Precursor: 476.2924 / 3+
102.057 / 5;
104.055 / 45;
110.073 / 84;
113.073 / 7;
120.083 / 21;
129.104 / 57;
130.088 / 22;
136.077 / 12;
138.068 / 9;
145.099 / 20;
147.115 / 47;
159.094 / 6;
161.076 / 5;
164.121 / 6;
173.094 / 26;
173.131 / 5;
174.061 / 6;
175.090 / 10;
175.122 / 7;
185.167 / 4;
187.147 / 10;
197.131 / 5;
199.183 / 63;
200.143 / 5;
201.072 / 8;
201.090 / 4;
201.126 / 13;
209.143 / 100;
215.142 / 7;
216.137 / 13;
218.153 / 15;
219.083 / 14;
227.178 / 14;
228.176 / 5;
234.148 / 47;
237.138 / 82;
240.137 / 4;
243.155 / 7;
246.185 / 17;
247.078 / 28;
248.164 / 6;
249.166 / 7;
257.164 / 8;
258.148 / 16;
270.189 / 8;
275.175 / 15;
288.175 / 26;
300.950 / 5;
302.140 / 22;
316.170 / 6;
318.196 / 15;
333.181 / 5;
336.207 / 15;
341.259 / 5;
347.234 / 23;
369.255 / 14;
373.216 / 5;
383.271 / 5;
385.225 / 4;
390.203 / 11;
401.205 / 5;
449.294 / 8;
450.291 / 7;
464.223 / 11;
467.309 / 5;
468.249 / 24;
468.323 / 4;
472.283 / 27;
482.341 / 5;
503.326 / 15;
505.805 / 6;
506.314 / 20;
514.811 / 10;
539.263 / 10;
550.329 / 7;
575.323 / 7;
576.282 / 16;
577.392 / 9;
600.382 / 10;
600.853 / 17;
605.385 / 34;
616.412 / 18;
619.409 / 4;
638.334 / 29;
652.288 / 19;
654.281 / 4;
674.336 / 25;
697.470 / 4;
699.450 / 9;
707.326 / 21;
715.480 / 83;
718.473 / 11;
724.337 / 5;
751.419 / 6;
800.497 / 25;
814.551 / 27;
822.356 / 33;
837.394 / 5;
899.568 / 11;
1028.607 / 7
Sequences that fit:
1. IITAEVTVKPEVK 99%
Modifications: none | Formula: C65H115N15O20 | Matched intensity: 22% | Bonds covered: 10 of 12 | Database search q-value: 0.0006 | Protein match: Trigger factor (tig, A0AAW9JRS1) | Protein positions: 105-117 | Organism: Carnobacterium maltaromaticum | Observed mass: 1425.855 Da | Peptide ends: one end was not made by the enzyme | Order not fixed by the main ion series: P10-E11
Interpreted peaks: 102.057 = immonium E | 129.104 = y1-H2O | 130.088 = y1-NH3 | 147.115 = y1 | 199.183 = a2 | 227.178 = b2 | 228.176 = y2-H2O | 246.185 = y2 | 450.291 = y8(2+) | 472.283 = y4 | 505.805 = y9-H2O(2+) | 514.811 = y9(2+) | 550.329 = y10(2+) | 600.382 = y5 | 600.853 = y11(2+) | 699.450 = y6 | 800.497 = y7 | 899.568 = y8 | 1028.607 = y9

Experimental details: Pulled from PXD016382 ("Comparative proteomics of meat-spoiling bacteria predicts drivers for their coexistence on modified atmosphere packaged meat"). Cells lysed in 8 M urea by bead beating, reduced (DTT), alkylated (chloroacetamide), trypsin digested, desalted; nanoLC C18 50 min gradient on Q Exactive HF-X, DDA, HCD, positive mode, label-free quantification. Conditions of this sample: material: bacterial cells; medium: meat simulation medium; time: exponential growth phase. Proteolysis: trypsin. Acquisition: HCD on Q Exactive HF-X.